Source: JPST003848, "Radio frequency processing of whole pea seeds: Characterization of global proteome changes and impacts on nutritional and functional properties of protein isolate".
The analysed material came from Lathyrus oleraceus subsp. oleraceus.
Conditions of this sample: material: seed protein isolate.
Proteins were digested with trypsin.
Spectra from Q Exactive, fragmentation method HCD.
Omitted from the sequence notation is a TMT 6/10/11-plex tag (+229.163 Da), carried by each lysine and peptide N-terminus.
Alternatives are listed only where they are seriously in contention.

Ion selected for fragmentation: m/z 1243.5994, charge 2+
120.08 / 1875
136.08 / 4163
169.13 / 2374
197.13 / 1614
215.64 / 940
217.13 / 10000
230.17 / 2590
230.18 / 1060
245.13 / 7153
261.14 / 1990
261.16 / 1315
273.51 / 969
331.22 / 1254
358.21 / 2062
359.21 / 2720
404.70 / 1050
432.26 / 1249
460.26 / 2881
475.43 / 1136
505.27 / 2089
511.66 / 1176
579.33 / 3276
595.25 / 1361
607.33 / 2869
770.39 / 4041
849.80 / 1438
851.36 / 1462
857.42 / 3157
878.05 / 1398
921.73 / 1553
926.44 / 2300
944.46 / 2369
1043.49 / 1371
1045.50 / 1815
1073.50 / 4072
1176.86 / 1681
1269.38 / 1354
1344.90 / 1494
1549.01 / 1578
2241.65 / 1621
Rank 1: ETFYSSEPVIGYTDYPFLE [99%]
Cleavages seen: 9 of 18 | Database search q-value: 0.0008 | Protein match: 12-oxophytodienoate reductase 11 (PsOPR4, Q76FR8) | Neutral mass: 2485.184 Da
Peaks accounted for: 120.08 [immonium F], 136.08 [immonium Y], 169.13 [int(PV-CO)], 197.13 [int(PV)], 217.13 [int(PF-CO)], 230.17 [tag ion], 245.13 [int(PF)], 261.14 [y(2)], 261.16 [int(FL)], 331.22 [a(1)], 358.21 [int(PFL)], 359.21 [b(1)], 432.26 [a(2)], 460.26 [b(2)], 505.27 [y(4)], 579.33 [a(3)], 607.33 [b(3)], 770.39 [b(4)], 857.42 [b(5)], 926.44 [b(6)-H2O], 944.46 [b(6)], 1045.50 [a(7)], 1073.50 [b(7)]